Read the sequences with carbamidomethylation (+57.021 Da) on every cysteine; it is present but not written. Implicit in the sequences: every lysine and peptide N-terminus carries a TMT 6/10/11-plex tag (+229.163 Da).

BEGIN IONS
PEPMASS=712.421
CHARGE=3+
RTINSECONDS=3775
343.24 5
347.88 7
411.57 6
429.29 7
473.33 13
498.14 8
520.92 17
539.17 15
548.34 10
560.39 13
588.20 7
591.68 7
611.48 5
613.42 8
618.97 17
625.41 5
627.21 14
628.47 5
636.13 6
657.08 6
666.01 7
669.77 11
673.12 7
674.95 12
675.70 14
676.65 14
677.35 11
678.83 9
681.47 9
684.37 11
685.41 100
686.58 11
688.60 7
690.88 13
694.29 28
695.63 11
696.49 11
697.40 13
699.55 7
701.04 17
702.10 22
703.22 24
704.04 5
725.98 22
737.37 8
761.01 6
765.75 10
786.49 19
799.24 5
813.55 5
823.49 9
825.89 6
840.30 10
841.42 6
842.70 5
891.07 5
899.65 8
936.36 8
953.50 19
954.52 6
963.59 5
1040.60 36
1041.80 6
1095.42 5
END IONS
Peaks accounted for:
473.33  y2 +PK
685.41  y4 +PD
343.24  y4 2+
786.49  y5 +T
899.65  y6 +L
548.34  y8 2+ +PV
429.29  b2 +AQ
613.42  b4 +PS
953.50  b7 +VQI
1040.60  b8 +S
520.92  b8 2+
618.97  b10 2+ +PV
675.70  b11 2+ +L
725.98  b12 2+ +T
560.39  b9-H2O 2+
686.58  y4 13C
954.52  b7 13C
1041.80  b8 13C
Rank 1: AQPSVQISPVLTPDPK, 99%
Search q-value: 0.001
Source protein: Synaptojanin-1 (Synj1, Q8CHC4)
Taxon: Mus musculus
Measured neutral mass: 2134.241 Da
Order taken from the database: A1-Q2, P3-S4, V5-I7, P9-V10, P13-D14, P15-K16

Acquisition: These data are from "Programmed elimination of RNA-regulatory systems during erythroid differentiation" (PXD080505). Organisms in this study: Homo sapiens and Mus musculus. Sample details: material: sorted blood reticulocytes; method: TMT multiplexed, SPS-MS3 with FAIMS; fraction: BPRP fraction 07. Protease used: trypsin. Ion dissociation was performed by CID. Fragment masses are of low resolution, good to about 0.5 m/z.